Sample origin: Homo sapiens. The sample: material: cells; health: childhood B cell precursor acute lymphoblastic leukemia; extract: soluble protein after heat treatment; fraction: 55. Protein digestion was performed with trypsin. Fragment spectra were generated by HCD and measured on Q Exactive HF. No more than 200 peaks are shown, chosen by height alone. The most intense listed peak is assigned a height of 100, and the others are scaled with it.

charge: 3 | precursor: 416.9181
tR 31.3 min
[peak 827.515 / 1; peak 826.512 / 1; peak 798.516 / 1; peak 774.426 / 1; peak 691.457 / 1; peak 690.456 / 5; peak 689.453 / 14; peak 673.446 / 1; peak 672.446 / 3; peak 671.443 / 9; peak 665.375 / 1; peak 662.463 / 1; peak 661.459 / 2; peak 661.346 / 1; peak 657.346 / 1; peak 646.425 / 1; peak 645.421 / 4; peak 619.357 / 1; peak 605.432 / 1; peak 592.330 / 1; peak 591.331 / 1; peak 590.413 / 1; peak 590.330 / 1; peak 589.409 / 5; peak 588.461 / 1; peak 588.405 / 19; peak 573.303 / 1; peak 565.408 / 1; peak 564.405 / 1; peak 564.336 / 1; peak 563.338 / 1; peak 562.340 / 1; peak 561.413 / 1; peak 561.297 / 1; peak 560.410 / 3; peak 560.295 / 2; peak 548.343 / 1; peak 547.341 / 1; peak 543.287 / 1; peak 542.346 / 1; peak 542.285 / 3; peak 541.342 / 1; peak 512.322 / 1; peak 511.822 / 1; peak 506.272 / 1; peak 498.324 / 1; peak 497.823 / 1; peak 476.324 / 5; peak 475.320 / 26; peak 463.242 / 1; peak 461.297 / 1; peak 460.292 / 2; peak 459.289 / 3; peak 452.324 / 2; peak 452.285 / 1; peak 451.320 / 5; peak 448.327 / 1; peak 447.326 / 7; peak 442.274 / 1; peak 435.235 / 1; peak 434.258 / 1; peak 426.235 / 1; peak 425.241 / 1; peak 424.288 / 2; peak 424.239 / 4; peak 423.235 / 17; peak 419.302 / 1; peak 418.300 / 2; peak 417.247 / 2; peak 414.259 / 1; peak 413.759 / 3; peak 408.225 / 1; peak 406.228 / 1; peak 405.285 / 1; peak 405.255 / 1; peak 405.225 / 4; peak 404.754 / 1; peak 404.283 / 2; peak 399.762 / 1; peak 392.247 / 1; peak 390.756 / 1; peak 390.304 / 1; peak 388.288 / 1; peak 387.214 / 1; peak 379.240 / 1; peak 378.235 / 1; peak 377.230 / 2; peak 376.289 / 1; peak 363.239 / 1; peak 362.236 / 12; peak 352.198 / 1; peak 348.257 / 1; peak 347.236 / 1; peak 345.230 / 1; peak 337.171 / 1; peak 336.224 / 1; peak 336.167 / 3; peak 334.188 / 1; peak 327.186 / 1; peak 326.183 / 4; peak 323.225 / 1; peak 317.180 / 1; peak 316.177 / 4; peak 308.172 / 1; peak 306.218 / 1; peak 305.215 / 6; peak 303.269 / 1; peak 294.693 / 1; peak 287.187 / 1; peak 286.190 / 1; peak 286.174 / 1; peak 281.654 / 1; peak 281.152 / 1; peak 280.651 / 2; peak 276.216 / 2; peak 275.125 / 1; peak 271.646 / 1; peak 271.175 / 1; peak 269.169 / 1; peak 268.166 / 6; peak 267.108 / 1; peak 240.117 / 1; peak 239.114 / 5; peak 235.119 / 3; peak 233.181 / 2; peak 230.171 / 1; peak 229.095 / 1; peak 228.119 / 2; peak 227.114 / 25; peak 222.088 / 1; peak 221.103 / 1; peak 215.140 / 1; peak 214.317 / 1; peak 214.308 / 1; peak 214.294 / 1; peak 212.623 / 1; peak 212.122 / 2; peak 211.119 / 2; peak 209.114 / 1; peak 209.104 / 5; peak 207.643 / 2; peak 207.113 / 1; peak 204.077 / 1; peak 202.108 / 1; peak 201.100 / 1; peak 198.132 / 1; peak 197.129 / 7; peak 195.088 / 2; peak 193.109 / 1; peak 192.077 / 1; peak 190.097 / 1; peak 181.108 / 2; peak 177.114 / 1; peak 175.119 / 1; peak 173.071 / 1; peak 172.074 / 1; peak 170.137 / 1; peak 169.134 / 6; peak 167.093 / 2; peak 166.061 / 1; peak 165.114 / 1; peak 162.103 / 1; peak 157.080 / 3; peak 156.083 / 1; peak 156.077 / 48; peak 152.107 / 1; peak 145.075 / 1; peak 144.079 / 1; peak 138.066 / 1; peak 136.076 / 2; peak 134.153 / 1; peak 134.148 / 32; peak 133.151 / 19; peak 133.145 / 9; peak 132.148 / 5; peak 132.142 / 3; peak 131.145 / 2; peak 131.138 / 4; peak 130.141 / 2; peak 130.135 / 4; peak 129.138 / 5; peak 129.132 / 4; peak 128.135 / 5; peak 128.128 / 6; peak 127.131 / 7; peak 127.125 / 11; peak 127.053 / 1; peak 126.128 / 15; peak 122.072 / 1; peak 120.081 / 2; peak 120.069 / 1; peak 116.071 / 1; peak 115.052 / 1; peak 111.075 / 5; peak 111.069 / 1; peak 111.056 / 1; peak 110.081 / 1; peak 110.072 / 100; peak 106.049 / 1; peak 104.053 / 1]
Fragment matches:
m/z 156.08: y1+ +H
m/z 227.11: y2+ +A
m/z 326.18: y3+ +V
m/z 423.24: y4+ +P
m/z 212.12: y4++
m/z 560.30: y5+ +H
m/z 280.65: y5++
m/z 661.35: y6+ +T
m/z 774.43: y7+ +L
m/z 362.24: b1+ +[TMTpro]-G
m/z 475.32: b2+ +L
m/z 588.41: b3+ +L
m/z 689.45: b4+ +T
m/z 826.51: b5+ +H
m/z 413.76: b5++
m/z 511.82: b7++ +PV
m/z 547.34: b8++ +A
m/z 138.07: y1-H2O+
m/z 209.10: y2-H2O+
m/z 308.17: y3-H2O+
m/z 405.23: y4-H2O+
m/z 671.44: b4-H2O+
m/z 404.75: b5-H2O++
m/z 447.33: a2+
m/z 560.41: a3+
m/z 661.46: a4+
m/z 798.52: a5+
m/z 169.13: internal PV-CO
m/z 197.13: internal PV
m/z 211.12: internal TH-CO
m/z 215.14: internal LT
m/z 221.10: internal TH-H2O
m/z 235.12: internal HP
m/z 239.11: internal TH
m/z 268.17: internal PVA
m/z 334.19: internal HPV
m/z 336.17: internal THP
m/z 352.20: internal LTH
m/z 435.24: internal THPV
m/z 110.07: imm(H)
m/z 305.22: whole tag
m/z 126.13: reporter ion
m/z 127.13: reporter ion
m/z 127.13: reporter ion
m/z 128.13: reporter ion
m/z 128.14: reporter ion
m/z 129.13: reporter ion
m/z 129.14: reporter ion
m/z 130.14: reporter ion
m/z 130.14: reporter ion
m/z 131.14: reporter ion
m/z 131.15: reporter ion
m/z 132.14: reporter ion
m/z 132.15: reporter ion
m/z 133.15: reporter ion
m/z 133.15: reporter ion
m/z 134.15: reporter ion
m/z 134.15: reporter ion
m/z 157.08: y1+ M+1
m/z 170.14: internal PV-CO M+1
m/z 198.13: internal PV M+1
m/z 212.62: y4++ M+1
m/z 228.12: y2+ M+1
m/z 240.12: internal TH M+1
m/z 269.17: internal PVA M+1
m/z 281.15: y5++ M+1
m/z 281.65: y5++ M+2
m/z 306.22: whole tag M+1
m/z 327.19: y3+ M+1
m/z 337.17: internal THP M+1
m/z 363.24: b1+ M+1
m/z 405.26: b5-H2O++ M+1
m/z 406.23: y4-H2O+ M+1
m/z 414.26: b5++ M+1
m/z 424.24: y4+ M+1
m/z 425.24: y4+ M+2
m/z 448.33: a2+ M+1
m/z 476.32: b2+ M+1
m/z 512.32: b7++ M+1
m/z 561.30: y5+ M+1
m/z 561.41: a3+ M+1
m/z 589.41: b3+ M+1
m/z 590.41: b3+ M+2
m/z 662.46: a4+ M+1
m/z 672.45: b4-H2O+ M+1
m/z 673.45: b4-H2O+ M+2
m/z 690.46: b4+ M+1
m/z 691.46: b4+ M+2
m/z 827.52: b5+ M+1
Likeliest peptide: [TMTpro]-GLLTHPVAH (secure)
Modified residues: a TMTpro tag on the N-terminus
Molecular formula: C51[13C]7H94N14[15N]2O14
Calculated mass: 1247.7311 Da
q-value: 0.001
Organism: Homo sapiens
Precursor neutral mass: 1247.732 Da
Cleavage: one end was not made by the enzyme
Order not shown by the fragments: none